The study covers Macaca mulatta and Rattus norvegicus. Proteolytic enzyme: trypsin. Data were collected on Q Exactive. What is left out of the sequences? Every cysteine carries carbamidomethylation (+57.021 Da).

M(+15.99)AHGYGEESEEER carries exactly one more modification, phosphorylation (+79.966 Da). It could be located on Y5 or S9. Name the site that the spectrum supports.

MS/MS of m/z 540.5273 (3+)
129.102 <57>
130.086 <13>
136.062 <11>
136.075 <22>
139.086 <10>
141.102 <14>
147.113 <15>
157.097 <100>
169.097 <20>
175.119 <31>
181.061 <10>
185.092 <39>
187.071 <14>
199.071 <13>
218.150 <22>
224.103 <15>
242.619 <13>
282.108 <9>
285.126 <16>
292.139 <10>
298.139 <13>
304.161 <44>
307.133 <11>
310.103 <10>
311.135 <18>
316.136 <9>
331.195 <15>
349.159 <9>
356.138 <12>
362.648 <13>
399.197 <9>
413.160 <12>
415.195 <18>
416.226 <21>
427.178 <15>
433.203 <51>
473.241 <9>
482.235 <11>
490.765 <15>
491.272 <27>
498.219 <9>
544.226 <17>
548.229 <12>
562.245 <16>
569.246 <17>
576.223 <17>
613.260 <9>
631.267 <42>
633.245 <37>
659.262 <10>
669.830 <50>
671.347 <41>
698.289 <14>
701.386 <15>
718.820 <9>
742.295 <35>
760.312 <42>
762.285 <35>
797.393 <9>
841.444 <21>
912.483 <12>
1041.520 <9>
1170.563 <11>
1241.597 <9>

The site turns out to be S9: M(+15.99)AHGYGEES(+79.97)EEER. b5 at 576.223, b6 at 633.245 and b7 at 762.285 will fit S9 but will not fit Y5.

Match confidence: confident, 99%
Peak labels: 175.119: y1 +R, 304.161: y2 +E, 433.203: y3 +E, 562.245: y4 +E, 356.138: b3 +M(+15.99)AH, 413.160: b4 +G, 576.223: b5 +Y, 633.245: b6 +G, 762.285: b7 +E, 415.195: y3-H2O, 631.267: y5-H3PO4, 316.136: y5-H3PO4^2, 760.312: y6-H3PO4, 292.139: b3-CH4SO, 349.159: b4-CH4SO, 569.246: b6-CH4SO, 698.289: b7-CH4SO, 548.229: a5, 136.075: Imm-Y